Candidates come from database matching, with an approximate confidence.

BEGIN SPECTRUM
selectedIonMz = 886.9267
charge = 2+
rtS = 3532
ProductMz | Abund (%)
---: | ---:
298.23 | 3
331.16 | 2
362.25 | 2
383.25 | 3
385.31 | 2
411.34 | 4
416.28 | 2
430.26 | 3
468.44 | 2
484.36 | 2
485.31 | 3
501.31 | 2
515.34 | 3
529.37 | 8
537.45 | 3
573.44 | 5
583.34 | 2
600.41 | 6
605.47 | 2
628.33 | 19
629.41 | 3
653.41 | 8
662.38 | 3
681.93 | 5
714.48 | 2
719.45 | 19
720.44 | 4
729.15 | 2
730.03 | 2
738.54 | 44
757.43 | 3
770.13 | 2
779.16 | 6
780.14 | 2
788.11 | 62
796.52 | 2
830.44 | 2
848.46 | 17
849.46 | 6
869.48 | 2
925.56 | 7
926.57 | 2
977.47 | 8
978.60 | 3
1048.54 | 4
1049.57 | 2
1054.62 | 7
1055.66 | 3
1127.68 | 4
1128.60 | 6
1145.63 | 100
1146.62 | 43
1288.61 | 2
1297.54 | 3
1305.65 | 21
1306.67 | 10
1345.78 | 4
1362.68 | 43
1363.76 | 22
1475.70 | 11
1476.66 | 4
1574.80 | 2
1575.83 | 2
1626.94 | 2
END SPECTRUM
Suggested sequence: VVVLGC[Carbamidomethyl]PAEEGGENGSAK
How sure: 99%
Mods: carbamidomethylation on C6 | Calculated monoisotopic mass: 1771.8411 Da | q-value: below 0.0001 | Species: Staphylococcus aureus | Residues whose order the peaks leave open: E13-N14, G15-A17
Assigned peaks:
  362.25 y4+
  605.47 y6+
  662.38 y7+
  719.45 y8+
  848.46 y9+
  977.47 y10+
  1048.54 y11+
  1145.63 y12+
  573.44 y12++
  1305.65 y13+
  653.41 y13++
  1362.68 y14+
  681.93 y14++
  1475.70 y15+
  738.54 y15++
  1574.80 y16+
  788.11 y16++
  298.23 b3+
  411.34 b4+
  468.44 b5+
  628.33 b6+
  796.52 b8+
  925.56 b9+
  1054.62 b10+
  1626.94 b17+
  830.44 y9-H2O+
  1127.68 y12-H2O+
  1128.60 y12-NH3+
  1288.61 y13-NH3+
  600.41 a6+
  629.41 b6+ 13C
  720.44 y8+ 13C
  849.46 y9+ 13C
  926.57 b9+ 13C
  978.60 y10+ 13C
  1049.57 y11+ 13C
  1055.66 b10+ 13C
  1146.62 y12+ 13C
  1306.67 y13+ 13C
  1363.76 y14+ 13C
  1476.66 y15+ 13C
  1575.83 y16+ 13C

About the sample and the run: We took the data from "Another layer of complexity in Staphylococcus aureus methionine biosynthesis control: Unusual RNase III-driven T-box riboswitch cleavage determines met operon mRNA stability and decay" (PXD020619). The sample was taken from Staphylococcus aureus subsp. aureus str. Newman. Enzyme: trypsin. MS2 fragmentation method: CID. Low-resolution MS/MS; allow 0.5 m/z on fragment masses.